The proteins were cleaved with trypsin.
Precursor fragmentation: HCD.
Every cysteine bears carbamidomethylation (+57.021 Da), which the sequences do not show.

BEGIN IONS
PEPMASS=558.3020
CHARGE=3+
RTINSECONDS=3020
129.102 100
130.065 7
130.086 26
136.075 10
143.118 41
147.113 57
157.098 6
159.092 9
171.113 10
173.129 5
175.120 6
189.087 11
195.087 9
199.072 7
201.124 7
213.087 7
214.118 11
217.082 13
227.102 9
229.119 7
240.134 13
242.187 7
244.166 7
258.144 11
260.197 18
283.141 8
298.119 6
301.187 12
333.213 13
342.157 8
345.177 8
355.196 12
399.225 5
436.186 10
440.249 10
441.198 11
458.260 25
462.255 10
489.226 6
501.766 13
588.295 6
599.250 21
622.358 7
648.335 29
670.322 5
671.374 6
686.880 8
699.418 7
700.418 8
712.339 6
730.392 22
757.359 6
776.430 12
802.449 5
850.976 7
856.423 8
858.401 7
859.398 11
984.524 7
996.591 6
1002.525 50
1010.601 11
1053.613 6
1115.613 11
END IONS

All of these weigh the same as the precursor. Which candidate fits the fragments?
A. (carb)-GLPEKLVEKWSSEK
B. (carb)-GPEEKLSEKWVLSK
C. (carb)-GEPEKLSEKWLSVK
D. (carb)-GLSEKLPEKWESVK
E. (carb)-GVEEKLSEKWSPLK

D, sequence (carb)-GLSEKLPEKWESVK.

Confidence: 99%
Explained peaks: 129.102 y(1)-H2O | 130.086 y(1)-NH3 | 147.113 y(1) | 159.092 immonium W | 214.118 b(2) | 283.141 b(3)-H2O | 333.213 y(3) | 345.177 internal-SEK | 355.196 internal-PEK | 458.260 internal-LSEK | 462.255 y(4) | 501.766 y(8) 2+ | 622.358 y(10) 2+ | 648.335 y(5) | 670.322 internal-PEKWE | 671.374 b(6) | 686.880 y(11) 2+ | 730.392 y(12) 2+ | 776.430 y(6) | 984.524 y(8)-H2O | 1002.525 y(8) | 1115.613 y(9)